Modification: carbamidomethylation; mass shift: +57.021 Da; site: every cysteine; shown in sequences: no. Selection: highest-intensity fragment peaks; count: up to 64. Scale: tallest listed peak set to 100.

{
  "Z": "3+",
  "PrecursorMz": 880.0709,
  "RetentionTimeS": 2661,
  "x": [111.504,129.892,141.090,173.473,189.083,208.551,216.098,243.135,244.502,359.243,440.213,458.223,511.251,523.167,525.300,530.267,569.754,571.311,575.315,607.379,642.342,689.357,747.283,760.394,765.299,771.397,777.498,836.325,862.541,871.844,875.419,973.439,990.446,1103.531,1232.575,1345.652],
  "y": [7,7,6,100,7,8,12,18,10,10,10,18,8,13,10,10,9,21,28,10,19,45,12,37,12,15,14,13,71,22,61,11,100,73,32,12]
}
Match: IESQLAECM(ox)SQLELDDANTDALR
Match confidence: confident, 99%
Calculated mass: 2637.1898 Da
Share of listed intensity explained: 60%
Bonds covered: 14 of 22
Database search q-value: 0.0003
Identified fragments: 216.098 (int SQ) | 243.135 (b2) | 359.243 (y3) | 440.213 (b4-H2O) | 458.223 (b4) | 523.167 (int CM(ox)SQ) | 571.311 (b5) | 575.315 (y5) | 642.342 (b6) | 689.357 (y6) | 760.394 (y7) | 771.397 (b7) | 875.419 (y8) | 990.446 (y9) | 1103.531 (y10) | 1232.575 (y11) | 1345.652 (y12)

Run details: Origin (species): Schizosaccharomyces japonicus. Sample conditions: material: vegetative cells; genotype: Pab2-TurboID fusion; treatment: bait: Pab2-TurboID proximity labeling; extract: streptavidin enrichment of biotinylated proteins. Proteins were digested with trypsin. How were the spectra acquired? On Orbitrap Fusion, using HCD.